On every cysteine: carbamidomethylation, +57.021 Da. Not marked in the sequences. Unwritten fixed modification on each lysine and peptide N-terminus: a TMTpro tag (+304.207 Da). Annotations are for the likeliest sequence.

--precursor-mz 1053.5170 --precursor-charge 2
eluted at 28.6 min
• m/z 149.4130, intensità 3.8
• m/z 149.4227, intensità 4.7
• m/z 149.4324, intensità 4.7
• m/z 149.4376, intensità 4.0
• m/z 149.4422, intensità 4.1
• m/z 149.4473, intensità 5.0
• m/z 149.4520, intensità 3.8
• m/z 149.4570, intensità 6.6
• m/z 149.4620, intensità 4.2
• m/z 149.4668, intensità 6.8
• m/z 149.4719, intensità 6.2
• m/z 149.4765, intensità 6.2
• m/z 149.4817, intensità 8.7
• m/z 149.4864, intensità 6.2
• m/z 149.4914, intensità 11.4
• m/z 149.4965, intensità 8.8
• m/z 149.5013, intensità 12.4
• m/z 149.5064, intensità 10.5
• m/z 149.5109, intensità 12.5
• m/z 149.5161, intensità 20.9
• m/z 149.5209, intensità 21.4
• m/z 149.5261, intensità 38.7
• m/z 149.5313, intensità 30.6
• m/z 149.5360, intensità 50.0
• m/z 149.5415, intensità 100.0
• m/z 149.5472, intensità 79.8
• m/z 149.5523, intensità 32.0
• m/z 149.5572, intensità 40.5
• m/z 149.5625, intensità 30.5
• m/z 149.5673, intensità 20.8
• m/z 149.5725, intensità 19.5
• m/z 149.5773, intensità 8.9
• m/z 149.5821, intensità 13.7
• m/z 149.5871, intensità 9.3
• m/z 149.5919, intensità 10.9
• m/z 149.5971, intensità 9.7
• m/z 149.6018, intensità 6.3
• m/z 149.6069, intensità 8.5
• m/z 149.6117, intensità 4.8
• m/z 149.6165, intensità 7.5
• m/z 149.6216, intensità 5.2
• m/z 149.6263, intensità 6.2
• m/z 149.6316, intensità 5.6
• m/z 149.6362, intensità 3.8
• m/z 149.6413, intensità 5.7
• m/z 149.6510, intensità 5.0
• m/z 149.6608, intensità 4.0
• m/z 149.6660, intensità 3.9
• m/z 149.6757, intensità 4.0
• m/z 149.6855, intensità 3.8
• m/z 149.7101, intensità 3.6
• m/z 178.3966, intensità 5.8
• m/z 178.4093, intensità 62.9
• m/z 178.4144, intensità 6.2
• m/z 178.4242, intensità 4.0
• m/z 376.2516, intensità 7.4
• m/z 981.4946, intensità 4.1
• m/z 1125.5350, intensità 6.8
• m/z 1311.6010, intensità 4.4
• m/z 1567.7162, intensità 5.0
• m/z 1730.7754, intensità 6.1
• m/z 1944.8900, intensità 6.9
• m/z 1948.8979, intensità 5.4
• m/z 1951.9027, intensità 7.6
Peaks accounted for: 1125.54 -> y10; 1311.60 -> y12; 1567.72 -> y15; 1730.78 -> y16; 376.25 -> b1; 981.49 -> b7
Interpretation: AYGAQGEGPYSSLVSCR
Conf.: 0.50

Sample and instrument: The sample comes from Homo sapiens. Sample conditions: strain: HCT116; material: cell lysate; extract: soluble fraction after 48-58 °C heat gradient; multiplexed treatments: water control, O-acetyl-ADP-ribose, ADP-ribose, nicotinamide, NAD, AMP (1 mM each). Proteolytic enzyme: trypsin. Data were collected with HCD fragmentation on Orbitrap Fusion Lumos.